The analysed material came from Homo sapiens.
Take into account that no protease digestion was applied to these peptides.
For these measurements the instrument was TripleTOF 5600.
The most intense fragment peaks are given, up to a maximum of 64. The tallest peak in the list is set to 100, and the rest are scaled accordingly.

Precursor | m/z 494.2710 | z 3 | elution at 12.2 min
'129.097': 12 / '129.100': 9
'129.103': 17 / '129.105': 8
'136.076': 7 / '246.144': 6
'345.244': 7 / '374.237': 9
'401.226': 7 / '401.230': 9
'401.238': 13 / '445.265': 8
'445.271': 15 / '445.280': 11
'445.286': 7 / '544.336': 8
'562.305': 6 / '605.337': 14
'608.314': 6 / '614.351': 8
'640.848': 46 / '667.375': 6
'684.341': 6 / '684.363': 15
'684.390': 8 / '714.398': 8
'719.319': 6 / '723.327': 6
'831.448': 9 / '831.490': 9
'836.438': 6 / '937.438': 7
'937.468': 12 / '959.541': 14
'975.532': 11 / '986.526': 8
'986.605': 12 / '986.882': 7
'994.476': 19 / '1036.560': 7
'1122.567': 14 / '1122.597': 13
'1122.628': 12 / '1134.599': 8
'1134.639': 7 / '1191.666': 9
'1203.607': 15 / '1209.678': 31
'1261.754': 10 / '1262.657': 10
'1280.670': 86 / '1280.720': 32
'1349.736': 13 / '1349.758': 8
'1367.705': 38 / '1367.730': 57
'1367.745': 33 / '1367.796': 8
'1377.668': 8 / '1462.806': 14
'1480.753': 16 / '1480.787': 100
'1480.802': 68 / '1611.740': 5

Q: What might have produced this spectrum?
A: LSASYKADTVAKVQ
Estimated probability: 0.99

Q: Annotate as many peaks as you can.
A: [(246.14, "y2"), (374.24, "y3"), (445.28, "y4"), (544.34, "y5"), (831.45, "y8"), (959.54, "y9"), (1122.63, "y10"), (1209.68, "y11"), (605.34, "y11^2"), (1280.67, "y12"), (640.85, "y12^2"), (1367.71, "y13"), (684.36, "y13^2"), (836.44, "b8"), (937.47, "b9"), (1036.56, "b10"), (1191.67, "y11-H2O"), (1262.66, "y12-H2O"), (1349.74, "y13-H2O"), (1480.80, "precursor"), (136.08, "imm(Y)")]

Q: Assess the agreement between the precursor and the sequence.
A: Calculated m/z 494.2717 implies an error of -1.4 ppm.

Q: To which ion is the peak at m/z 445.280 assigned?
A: The peak at m/z 445.280 is assigned to y4, which represents the last 4 residues (AKVQ), charge 1+.

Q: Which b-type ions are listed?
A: b8, b9 and b10.